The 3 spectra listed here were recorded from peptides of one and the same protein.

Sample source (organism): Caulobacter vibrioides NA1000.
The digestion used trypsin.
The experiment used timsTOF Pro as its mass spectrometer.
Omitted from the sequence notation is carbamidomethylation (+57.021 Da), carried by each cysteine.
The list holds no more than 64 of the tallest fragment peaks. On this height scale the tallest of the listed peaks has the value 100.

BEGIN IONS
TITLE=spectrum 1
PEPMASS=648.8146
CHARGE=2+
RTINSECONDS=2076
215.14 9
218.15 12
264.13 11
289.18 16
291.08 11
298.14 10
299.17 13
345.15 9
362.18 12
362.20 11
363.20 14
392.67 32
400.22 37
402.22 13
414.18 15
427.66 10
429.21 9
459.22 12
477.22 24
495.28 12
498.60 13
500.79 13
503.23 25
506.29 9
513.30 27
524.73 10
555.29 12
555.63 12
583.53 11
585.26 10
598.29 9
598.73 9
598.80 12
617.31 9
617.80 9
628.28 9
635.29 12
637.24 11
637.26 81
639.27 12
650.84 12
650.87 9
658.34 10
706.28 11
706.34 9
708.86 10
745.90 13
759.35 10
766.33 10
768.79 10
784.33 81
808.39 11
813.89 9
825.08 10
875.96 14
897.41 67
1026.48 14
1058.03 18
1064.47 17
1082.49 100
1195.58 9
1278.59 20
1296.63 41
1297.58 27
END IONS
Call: TLGQLFCDGSAK
Reliability: 99%
Peak labels: 215.14 = b2 | 299.17 = LGQ internal | 362.20 = y4 | 392.67 = y7++ | 400.22 = b4 | 459.22 = y5-H2O | 513.30 = b5 | 598.29 = y11++ | 598.80 = y11++ isotope | 637.26 = y6 | 784.33 = y7 | 897.41 = y8 | 1082.49 = y10 | 1195.58 = y11 | 1296.63 = prec

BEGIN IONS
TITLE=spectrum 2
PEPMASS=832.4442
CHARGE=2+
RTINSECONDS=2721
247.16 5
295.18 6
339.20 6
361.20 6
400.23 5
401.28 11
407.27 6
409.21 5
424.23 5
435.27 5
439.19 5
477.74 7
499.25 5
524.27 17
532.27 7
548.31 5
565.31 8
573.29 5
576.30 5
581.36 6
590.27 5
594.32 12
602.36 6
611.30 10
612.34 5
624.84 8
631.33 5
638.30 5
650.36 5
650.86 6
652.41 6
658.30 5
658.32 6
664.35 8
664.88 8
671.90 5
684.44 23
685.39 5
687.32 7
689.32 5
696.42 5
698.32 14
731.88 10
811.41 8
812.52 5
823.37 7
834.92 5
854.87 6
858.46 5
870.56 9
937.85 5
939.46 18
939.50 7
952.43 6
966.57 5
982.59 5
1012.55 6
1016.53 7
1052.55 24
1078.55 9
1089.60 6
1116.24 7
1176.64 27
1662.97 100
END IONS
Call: GLSGPSILQISSYWR
Reliability: 99%
Peak labels: 361.20 = y2 | 499.25 = b6 | 524.27 = y3 | 594.32 = b7-H2O | 611.30 = y4 | 612.34 = b7 | 652.41 = PSILQI internal | 698.32 = y5 | 811.41 = y6 | 939.46 = y7 | 966.57 = b10 | 1052.55 = y8

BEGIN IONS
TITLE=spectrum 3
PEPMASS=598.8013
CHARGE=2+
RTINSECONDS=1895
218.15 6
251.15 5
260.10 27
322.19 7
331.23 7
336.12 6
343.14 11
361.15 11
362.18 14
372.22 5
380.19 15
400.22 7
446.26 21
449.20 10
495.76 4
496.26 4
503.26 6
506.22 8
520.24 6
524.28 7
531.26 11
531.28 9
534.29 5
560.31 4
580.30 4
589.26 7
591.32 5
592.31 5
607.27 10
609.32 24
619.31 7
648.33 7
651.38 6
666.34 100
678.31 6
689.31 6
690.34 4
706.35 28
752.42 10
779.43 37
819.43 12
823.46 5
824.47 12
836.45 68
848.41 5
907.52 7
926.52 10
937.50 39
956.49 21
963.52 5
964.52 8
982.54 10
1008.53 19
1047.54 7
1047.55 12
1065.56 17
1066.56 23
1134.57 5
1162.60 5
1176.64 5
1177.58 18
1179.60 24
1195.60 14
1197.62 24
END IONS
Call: MGATGLGYDIAK
Reliability: 99%
Peak labels: 218.15 = y2 | 260.10 = b3 | 331.23 = y3 | 336.12 = GYD internal | 343.14 = b4-H2O | 361.15 = b4 | 446.26 = y4 | 449.20 = LGYD internal | 495.76 = y10-H2O++ | 496.26 = y10-H2O++ isotope | 503.26 = a6 | 524.28 = y11-H2O++ | 531.26 = b6 | 591.32 = y5-H2O | 609.32 = y5 | 648.33 = y6-H2O | 666.34 = y6 | 779.43 = y7 | 836.45 = y8 | 937.50 = y9 | 1008.53 = y10 | 1047.55 = y11-H2O | 1065.56 = y11

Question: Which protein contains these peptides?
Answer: NAD(FAD)-utilizing dehydrogenase (CCNA_01545, A0A0H3C7P9).

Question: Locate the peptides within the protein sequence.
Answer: TLGQLFCDGSAK (97-108), MGATGLGYDIAK (167-178), GLSGPSILQISSYWR (233-247).

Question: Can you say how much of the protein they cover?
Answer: Coverage: 39 of 393 residues, 10%.